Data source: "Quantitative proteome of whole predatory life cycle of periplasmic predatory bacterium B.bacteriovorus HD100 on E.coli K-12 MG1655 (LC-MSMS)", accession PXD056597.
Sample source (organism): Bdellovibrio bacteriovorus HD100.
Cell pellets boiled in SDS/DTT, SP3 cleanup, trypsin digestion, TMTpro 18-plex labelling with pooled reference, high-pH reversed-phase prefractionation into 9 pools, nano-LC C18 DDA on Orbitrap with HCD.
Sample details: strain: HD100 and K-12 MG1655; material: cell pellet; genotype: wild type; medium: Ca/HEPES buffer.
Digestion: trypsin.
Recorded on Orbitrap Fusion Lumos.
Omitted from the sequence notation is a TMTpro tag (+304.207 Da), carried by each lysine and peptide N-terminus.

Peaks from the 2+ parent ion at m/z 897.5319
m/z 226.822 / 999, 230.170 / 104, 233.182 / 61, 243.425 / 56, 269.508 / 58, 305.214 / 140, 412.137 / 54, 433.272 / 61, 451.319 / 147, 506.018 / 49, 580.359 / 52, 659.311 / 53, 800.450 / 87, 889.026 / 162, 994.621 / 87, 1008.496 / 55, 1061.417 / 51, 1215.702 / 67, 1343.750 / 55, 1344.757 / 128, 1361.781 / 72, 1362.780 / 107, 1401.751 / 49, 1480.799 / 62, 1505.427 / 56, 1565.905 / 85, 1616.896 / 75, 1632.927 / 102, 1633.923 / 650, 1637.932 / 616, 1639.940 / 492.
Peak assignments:
  889.026 prec-NH3++
  451.319 y1
  305.214 intact tag
  1344.757 y6-NH3
  1362.780 y6 iso1
  800.450 y4
  994.621 b3
  1361.781 y6
  433.272 b1
  1343.750 b6
  580.359 y2
Ranked matches:
  QKEGYEK, probability 90%
Elemental formula: C62[13C]21H135N13[15N]6O23; Calculated mass: 1793.0505 Da; Precursor mass error: -0.7 ppm; Backbone bonds with an ion: 4 of 6; Protein's organism: Bdellovibrio bacteriovorus; Measured neutral mass: 1793.049 Da; Stretches of unproven order: K2-E3, G4-Y5